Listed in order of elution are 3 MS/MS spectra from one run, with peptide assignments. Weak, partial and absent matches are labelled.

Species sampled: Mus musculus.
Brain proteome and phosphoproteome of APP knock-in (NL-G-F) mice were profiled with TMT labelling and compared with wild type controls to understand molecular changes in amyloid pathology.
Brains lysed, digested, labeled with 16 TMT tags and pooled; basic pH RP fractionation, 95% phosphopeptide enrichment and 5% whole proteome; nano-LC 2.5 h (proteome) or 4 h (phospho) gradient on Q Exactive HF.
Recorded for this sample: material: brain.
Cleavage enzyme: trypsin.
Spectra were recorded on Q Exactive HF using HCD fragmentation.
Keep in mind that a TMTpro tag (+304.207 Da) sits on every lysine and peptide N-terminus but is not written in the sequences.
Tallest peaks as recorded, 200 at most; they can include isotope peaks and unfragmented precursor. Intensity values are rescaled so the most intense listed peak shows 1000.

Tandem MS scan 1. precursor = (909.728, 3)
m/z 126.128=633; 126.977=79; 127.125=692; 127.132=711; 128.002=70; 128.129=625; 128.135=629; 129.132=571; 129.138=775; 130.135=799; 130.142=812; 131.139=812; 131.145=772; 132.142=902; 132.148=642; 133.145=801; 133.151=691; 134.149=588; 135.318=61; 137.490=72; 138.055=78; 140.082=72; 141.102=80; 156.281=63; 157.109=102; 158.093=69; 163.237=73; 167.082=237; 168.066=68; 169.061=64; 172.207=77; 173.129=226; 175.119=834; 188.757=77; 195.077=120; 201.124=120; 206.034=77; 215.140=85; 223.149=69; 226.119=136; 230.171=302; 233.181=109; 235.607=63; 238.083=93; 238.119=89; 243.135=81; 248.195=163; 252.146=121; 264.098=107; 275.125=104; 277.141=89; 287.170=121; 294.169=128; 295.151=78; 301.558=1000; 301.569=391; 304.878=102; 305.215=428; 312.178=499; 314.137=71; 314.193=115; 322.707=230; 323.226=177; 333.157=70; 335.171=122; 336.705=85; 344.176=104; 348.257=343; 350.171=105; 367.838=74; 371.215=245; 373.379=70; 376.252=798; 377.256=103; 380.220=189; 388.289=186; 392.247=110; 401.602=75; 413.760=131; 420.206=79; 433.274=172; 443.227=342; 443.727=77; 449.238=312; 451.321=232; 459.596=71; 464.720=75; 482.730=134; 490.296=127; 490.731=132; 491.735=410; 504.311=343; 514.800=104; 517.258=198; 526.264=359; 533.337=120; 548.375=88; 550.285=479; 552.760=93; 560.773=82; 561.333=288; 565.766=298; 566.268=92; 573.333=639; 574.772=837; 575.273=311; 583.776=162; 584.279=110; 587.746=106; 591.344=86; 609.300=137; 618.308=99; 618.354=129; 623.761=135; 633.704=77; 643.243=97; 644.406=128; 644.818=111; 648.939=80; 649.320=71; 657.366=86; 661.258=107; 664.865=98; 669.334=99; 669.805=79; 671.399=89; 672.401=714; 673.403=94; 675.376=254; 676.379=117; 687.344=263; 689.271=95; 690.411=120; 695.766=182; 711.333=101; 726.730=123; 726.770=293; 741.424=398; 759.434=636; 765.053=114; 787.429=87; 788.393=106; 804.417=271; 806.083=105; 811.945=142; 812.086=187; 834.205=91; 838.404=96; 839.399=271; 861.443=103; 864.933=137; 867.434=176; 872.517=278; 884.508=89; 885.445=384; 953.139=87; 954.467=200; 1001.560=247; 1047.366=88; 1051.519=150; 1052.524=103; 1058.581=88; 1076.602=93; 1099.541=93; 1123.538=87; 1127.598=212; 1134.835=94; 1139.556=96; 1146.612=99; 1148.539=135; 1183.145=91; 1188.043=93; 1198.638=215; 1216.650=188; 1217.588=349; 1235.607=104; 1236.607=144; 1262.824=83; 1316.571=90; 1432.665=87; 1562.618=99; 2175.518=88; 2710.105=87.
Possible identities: {"AQS[Phospho]VSLEGSAPS[Phospho]PS[Phospho]PTHTHHR": 0.50, "AQS[Phospho]VSLEGS[Phospho]APSPS[Phospho]PTHTHHR": 0.40, "AQSVS[Phospho]LEGSAPS[Phospho]PS[Phospho]PTHTHHR": 0.05}
Protein match: RAS guanyl-releasing protein 2 (Rasgrp2, Q9QUG9) | Neutral mass: 2726.162 Da
Fragment ions under the best match: 126.128 tag reporter, 127.125 tag reporter, 127.132 tag reporter, 128.129 tag reporter, 128.135 tag reporter, 129.132 tag reporter, 129.138 tag reporter, 130.135 tag reporter, 130.142 tag reporter, 131.139 tag reporter, 131.145 tag reporter, 132.142 tag reporter, 132.148 tag reporter, 133.145 tag reporter, 133.151 tag reporter, 134.149 tag reporter, 157.109 y1-H2O, 158.093 y1-NH3, 175.119 y1, 294.169 y2-H2O, 295.151 y2-NH3, 305.215 intact tag, 312.178 y2, 335.171 y5-H2O++, 344.176 y5++, 348.257 a1, 376.252 b1, 377.256 b1 isotope, 443.227 y7++, 443.727 y7++ isotope, 449.238 y3, 504.311 b2, 526.264 y9-H3PO4++, 550.285 y4, 573.333 b3-H3PO4, 669.334 y5-H2O, 672.401 b4-H3PO4, 673.403 b4-H3PO4 isotope, 687.344 y5, 711.333 int PTHTHH, 759.434 b5-H3PO4, 788.393 y6, 839.399 b5-H2O, 867.434 y7-H2O, 872.517 b6-H3PO4, 885.445 y7, 954.467 y8-H3PO4, 1001.560 b7-H3PO4, 1051.519 y9-H3PO4, 1052.524 y9-H3PO4 isotope, 1058.581 b8-H3PO4, 1099.541 b7, 1216.650 b10-H3PO4

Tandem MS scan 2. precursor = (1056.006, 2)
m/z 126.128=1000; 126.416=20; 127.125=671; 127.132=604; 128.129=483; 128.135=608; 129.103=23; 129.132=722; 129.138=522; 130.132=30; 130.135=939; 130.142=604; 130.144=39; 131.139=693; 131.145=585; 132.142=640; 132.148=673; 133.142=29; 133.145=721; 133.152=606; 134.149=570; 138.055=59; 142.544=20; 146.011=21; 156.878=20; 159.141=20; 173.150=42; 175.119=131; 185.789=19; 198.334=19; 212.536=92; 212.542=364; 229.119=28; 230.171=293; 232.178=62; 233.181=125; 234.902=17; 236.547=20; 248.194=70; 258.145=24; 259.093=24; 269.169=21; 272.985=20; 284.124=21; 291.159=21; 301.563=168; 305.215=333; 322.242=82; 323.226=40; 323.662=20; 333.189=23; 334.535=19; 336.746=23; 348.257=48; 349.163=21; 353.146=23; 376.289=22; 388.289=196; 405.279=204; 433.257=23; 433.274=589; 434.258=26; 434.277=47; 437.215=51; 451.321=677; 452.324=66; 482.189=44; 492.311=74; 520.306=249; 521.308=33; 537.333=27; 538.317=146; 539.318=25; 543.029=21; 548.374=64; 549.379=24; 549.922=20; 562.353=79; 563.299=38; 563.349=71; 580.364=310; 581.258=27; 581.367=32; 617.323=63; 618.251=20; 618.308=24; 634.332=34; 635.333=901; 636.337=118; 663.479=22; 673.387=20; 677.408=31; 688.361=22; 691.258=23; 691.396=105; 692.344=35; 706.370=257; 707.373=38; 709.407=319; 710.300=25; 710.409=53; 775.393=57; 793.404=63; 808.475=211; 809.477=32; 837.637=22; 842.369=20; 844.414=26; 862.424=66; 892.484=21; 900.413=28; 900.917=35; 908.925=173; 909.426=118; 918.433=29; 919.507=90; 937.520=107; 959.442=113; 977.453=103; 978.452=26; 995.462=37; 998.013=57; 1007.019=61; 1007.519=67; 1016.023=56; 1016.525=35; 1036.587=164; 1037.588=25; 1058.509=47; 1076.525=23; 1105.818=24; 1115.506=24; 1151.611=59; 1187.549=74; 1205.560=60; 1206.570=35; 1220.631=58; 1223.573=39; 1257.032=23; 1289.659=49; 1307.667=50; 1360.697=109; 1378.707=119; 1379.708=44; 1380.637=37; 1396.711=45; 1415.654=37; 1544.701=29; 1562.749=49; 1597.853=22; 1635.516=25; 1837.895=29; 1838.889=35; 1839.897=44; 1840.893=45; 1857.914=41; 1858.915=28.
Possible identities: {"QS[Phospho]N[Deamidated]ASSDVEVEEK": 0.60, "Q[Deamidated]S[Phospho]NASSDVEVEEK": 0.30}
Protein match: PC4 and SFRS1-interacting protein (Psip1, Q99JF8) | Neutral mass: 2109.997 Da
Fragment ions under the best match: 126.128 tag reporter, 127.125 tag reporter, 127.132 tag reporter, 128.129 tag reporter, 128.135 tag reporter, 129.132 tag reporter, 129.138 tag reporter, 130.132 tag reporter, 130.135 tag reporter, 130.142 tag reporter, 130.144 tag reporter, 131.139 tag reporter, 131.145 tag reporter, 132.142 tag reporter, 132.148 tag reporter, 133.142 tag reporter, 133.145 tag reporter, 133.152 tag reporter, 134.149 tag reporter, 305.215 intact tag, 405.279 a1, 433.274 b1, 434.277 b1 isotope, 451.321 y1, 452.324 y1 isotope, 562.353 y2-H2O, 580.364 y2, 581.367 y2 isotope, 617.323 b3-H3PO4, 688.361 b4-H3PO4, 691.396 y3-H2O, 709.407 y3, 710.409 y3 isotope, 775.393 b5-H3PO4, 808.475 y4, 809.477 y4 isotope, 862.424 b6-H3PO4, 919.507 y5-H2O, 937.520 y5, 977.453 b7-H3PO4, 978.452 b7-H3PO4 isotope, 1007.019 prec-H3PO4++, 1007.519 prec-H3PO4++ isotope, 1036.587 y6, 1037.588 y6 isotope, 1076.525 b8-H3PO4, 1151.611 y7, 1205.560 b9-H3PO4, 1206.570 b9-H3PO4 isotope, 1220.631 y8-H2O, 1307.667 y9-H2O, 1378.707 y10-H2O, 1379.708 y10-H2O isotope, 1396.711 y10

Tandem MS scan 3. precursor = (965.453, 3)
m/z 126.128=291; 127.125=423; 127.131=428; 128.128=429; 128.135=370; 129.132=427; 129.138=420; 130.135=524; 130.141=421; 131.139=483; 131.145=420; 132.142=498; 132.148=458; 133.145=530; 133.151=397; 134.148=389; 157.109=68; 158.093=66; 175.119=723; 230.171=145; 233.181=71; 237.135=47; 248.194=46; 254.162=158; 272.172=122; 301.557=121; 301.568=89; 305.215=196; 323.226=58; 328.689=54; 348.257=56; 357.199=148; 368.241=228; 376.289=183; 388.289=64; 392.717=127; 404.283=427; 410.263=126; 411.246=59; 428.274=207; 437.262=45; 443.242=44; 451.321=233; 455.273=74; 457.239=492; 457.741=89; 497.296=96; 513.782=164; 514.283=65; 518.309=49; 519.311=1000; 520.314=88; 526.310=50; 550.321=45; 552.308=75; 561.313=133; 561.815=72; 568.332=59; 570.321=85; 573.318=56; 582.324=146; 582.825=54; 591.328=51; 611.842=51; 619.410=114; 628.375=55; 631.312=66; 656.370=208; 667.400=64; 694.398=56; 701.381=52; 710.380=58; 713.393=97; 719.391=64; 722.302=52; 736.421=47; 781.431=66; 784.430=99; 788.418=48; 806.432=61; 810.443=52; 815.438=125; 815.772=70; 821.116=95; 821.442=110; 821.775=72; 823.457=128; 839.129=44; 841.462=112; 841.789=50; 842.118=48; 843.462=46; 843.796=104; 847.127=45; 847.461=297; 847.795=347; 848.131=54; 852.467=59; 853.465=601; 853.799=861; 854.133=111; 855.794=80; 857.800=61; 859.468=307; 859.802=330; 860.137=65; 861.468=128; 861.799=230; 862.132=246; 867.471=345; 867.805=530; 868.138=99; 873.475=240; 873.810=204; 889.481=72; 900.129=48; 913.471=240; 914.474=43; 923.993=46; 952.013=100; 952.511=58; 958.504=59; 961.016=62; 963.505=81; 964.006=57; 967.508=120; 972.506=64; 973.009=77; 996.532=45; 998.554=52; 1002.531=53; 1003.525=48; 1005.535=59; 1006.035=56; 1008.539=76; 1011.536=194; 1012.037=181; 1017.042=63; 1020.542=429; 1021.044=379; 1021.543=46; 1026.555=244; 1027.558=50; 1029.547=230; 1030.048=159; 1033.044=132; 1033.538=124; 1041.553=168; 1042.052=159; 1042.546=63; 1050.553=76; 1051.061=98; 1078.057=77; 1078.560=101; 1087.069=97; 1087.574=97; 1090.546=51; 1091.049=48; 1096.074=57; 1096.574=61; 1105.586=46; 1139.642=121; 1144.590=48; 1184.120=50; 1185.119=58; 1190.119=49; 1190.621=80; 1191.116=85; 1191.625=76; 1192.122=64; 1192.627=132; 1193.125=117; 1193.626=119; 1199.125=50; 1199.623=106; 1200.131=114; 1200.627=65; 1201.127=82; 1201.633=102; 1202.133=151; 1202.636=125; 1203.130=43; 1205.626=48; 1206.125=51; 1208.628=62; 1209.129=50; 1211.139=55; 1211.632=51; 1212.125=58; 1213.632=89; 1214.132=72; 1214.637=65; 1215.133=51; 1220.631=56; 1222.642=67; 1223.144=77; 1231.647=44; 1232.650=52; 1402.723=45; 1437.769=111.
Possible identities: {"VDHGAEIITQS[Phospho]PS[Phospho]RSSVAS[Phospho]PRR": 0.40, "VDHGAEIITQS[Phospho]PSRSS[Phospho]VAS[Phospho]PRR": 0.25, "VDHGAEIITQS[Phospho]PSRS[Phospho]SVAS[Phospho]PRR": 0.25}
Protein match: Microtubule-associated protein 2 (Map2, P20357) | Neutral mass: 2893.337 Da
Fragment ions under the best match: 126.128 tag reporter, 127.125 tag reporter, 127.131 tag reporter, 128.128 tag reporter, 128.135 tag reporter, 129.132 tag reporter, 129.138 tag reporter, 130.135 tag reporter, 130.141 tag reporter, 131.139 tag reporter, 131.145 tag reporter, 132.142 tag reporter, 132.148 tag reporter, 133.145 tag reporter, 133.151 tag reporter, 134.148 tag reporter, 157.109 y1-H2O, 158.093 y1-NH3, 175.119 y1, 305.215 intact tag, 328.689 b3++, 357.199 b4++, 376.289 a1, 392.717 b5++, 404.283 b1, 410.263 y3-H2O, 411.246 y3-NH3, 428.274 y3, 457.239 b6++, 457.741 b6++ isotope, 497.296 y4-H3PO4, 513.782 b7++, 514.283 b7++ isotope, 519.311 b2, 520.314 b2 isotope, 561.313 b8-H2O++, 561.815 b8-H2O++ isotope, 568.332 y5-H3PO4, 570.321 b8++, 611.842 b9-H2O++, 628.375 a3, 631.312 y11-H3PO4++, 656.370 b3, 667.400 y6-H3PO4, 713.393 b4, 719.391 b11-H3PO4++, 784.430 b5, 841.462 y8-H3PO4, 913.471 b6, 914.474 b6 isotope, 998.554 a7, 1008.539 b7-H2O, 1026.555 b7, 1027.558 b7 isotope, 1139.642 b8, 1437.769 b11-H3PO4